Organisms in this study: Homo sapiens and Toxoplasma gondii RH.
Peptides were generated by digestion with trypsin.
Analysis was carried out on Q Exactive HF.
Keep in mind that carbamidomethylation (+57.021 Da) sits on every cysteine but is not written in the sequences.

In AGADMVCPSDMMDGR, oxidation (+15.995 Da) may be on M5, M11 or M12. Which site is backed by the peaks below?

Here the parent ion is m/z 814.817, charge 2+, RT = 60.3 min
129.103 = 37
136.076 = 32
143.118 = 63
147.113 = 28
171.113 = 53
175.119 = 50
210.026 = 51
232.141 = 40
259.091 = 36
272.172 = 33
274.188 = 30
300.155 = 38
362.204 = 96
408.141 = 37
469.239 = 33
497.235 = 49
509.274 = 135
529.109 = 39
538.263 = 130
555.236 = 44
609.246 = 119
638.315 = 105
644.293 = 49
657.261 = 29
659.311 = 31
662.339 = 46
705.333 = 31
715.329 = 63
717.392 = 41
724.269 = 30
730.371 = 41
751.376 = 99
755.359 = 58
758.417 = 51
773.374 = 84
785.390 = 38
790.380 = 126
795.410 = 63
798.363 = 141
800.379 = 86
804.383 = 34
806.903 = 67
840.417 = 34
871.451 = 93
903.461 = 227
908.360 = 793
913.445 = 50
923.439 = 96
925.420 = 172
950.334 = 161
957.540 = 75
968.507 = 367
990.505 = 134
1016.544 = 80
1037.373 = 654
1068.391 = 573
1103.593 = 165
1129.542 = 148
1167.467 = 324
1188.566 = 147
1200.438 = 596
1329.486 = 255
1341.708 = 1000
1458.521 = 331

It sits on M5: AGADM(ox)VCPSDMMDGR. The modification must be on M5, not on M11, to fit y8 at 908.360, y9 at 1068.391 and y10 at 1167.467. When tested against y8 at 908.360, y9 at 1068.391 and y10 at 1167.467, the placement at M5 holds and the placement at M12 does not.

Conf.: confident, 99%
Peak assignments: 175.119 [y1] | 232.141 [y2] | 609.246 [y5] | 724.269 [y6] | 908.360 [y8] | 1068.391 [y9] | 1167.467 [y10] | 497.235 [b6-CH4SO]